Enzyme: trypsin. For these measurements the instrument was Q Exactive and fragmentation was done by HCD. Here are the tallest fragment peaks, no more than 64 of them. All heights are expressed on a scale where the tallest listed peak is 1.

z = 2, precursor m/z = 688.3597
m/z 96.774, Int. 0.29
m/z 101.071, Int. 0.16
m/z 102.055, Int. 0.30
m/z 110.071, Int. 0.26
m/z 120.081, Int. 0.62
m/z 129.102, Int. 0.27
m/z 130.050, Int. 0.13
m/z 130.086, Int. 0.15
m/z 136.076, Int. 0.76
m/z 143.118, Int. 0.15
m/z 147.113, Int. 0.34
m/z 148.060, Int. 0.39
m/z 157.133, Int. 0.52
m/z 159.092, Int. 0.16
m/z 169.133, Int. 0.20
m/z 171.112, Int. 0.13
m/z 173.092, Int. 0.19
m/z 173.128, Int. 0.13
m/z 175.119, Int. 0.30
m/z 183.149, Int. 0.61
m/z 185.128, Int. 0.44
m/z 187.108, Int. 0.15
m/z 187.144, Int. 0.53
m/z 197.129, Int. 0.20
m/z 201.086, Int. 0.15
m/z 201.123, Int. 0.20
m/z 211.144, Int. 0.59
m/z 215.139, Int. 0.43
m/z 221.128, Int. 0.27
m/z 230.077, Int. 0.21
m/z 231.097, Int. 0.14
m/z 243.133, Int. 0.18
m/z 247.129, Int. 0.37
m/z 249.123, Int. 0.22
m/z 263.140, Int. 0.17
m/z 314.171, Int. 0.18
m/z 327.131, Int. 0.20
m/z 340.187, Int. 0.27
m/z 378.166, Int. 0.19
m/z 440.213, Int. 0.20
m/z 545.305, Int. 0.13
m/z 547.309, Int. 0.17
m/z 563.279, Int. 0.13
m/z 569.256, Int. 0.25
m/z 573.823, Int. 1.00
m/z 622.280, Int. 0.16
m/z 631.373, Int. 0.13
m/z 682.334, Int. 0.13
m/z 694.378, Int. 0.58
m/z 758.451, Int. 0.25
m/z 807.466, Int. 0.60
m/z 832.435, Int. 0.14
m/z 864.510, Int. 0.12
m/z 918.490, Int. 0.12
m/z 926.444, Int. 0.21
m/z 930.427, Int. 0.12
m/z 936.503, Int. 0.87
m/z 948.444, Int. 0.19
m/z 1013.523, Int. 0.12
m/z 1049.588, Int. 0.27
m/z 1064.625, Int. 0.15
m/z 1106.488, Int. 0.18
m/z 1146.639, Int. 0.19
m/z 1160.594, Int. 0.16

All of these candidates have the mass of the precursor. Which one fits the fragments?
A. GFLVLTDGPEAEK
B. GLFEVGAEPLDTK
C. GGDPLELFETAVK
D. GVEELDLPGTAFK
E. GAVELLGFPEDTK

C, namely GGDPLELFETAVK. b and y ions matched: 2 for A, 3 for B, 13 for C, 1 for D and 2 for E.

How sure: near certain, 99%
Peak identities: immonium E 102.055 | immonium F 120.081 | y1-H2O 129.102 | y1-NH3 130.086 | y1 147.113 | b3 230.077 | b4 327.131 | internal PLE 340.187 | internal FET 378.166 | b5 440.213 | y5 547.309 | b6 569.256 | y10 2+ 573.823 | b7 682.334 | y6 694.378 | y7 807.466 | y8-H2O 918.490 | y8 936.503 | y9 1049.588 | y10 1146.639